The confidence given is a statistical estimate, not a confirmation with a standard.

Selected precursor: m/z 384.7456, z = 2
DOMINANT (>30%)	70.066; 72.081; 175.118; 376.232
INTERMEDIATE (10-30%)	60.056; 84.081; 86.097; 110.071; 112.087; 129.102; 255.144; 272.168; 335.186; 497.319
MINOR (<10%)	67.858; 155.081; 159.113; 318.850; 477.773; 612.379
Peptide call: RVAAVPR
Reliability: probable, 85%
Lower-ranked matches: none of these (outside chance, 15%)
Mods: none
Calculated monoisotopic mass: 767.4766 Da
Precursor error: +0.1 ppm
Matched intensity: 65%
Cleavages seen: 3 of 6
Fragment annotation:
70.07 immonium P
72.08 immonium V
112.09 immonium R-NH3
175.12 y1
255.14 y2-NH3
272.17 y2
376.23 prec-NH3^2
497.32 b5
612.38 y6

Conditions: The biological material was derived from Pseudomonas putida KT2440. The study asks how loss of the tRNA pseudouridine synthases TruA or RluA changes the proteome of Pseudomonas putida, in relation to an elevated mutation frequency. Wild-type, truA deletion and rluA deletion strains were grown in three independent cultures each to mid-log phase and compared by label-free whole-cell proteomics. Sample details: strain: PaW85 (KT2440 isogenic); material: whole cells; genotype: truA deletion; medium: M9 glucose + casamino acids; time: mid-log phase. Proteins were cut into peptides with trypsin. Note that the instrument was LTQ Orbitrap XL.